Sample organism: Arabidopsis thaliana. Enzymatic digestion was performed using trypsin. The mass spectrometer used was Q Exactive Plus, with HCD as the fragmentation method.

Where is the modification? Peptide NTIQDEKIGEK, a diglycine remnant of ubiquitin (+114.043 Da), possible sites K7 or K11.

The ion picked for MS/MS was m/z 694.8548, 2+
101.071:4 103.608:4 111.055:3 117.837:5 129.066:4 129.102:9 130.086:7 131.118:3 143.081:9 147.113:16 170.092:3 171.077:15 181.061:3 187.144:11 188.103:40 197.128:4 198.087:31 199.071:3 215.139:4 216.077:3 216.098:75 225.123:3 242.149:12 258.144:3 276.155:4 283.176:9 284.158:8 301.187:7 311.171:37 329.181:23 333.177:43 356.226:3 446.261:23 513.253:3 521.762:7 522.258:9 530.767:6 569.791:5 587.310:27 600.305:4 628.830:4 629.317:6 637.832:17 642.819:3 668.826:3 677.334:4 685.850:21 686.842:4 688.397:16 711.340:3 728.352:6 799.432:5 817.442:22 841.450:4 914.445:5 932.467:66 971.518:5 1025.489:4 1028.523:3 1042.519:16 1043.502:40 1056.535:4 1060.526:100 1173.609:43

Ion(s) y1 at 147.113, y3 at 333.177 and y4 at 446.261: match for K7, no match for K11. Localized to K7: NTIQDEK(gg)IGEK.

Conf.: 99%
Peak annotations:
147.113  y1
276.155  y2
333.177  y3
446.261  y4
688.397  y5
817.442  y6
932.467  y7
1060.526  y8
530.767  y8^2
1173.609  y9
587.310  y9^2
637.832  y10^2
216.098  b2
329.181  b3
1056.535  b8
129.102  y1-H2O
130.086  y1-NH3
258.144  y2-H2O
799.432  y6-H2O
1042.519  y8-H2O
1043.502  y8-NH3
521.762  y8-H2O^2
522.258  y8-NH3^2
628.830  y10-H2O^2
629.317  y10-NH3^2
198.087  b2-H2O
199.071  b2-NH3
311.171  b3-H2O
188.103  a2
301.187  a3
685.850  precursor-H2O^2
187.144  int. TI-CO
197.128  int. TI-H2O
215.139  int. TI
242.149  int. IQ
101.071  Q immonium